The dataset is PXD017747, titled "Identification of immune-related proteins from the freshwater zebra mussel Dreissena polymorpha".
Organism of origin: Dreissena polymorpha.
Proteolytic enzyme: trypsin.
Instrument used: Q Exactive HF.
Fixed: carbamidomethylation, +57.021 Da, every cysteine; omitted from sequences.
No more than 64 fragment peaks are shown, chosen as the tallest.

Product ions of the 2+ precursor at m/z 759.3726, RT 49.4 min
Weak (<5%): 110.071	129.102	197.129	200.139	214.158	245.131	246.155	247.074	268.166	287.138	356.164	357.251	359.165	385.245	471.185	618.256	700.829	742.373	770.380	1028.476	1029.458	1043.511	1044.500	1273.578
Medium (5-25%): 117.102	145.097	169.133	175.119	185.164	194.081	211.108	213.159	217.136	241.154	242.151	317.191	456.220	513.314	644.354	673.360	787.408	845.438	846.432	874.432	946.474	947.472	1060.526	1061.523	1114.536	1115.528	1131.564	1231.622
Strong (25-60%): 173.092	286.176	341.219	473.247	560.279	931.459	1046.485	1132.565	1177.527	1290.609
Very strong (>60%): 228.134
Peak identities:
y1 +R 175.119
y4 +PNS 473.247
y5 +S 560.279
y6 +I 673.360
y7 +N 787.408
y8 +S 874.432
y9 +G 931.459
y10 +D 1046.485
y11 +M 1177.527
y12 +L 1290.609
b2 +VQ 228.134
b3 +L 341.219
y3-NH3 359.165
y4-NH3 456.220
y7-NH3 770.380
y10-NH3 1029.458
y12-NH3 1273.578
y13-H2O(2+) 700.829
b2-NH3 211.108
b10-NH3 1028.476
a2 200.139
int. LM-CO 217.136
int. QL 242.151
int. LM 245.131
int. MD 247.074
Call: VQLMDGSNISPNSR
Posterior probability: 99%
Modified residues: none
Formula: C61H104N20O23S
Calculated monoisotopic mass: 1516.7304 Da
Precursor mass error: +0.2 ppm
Cleavages seen: 10 of 13
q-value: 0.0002
Residues whose order the peaks leave open: V1-Q2, P11-S13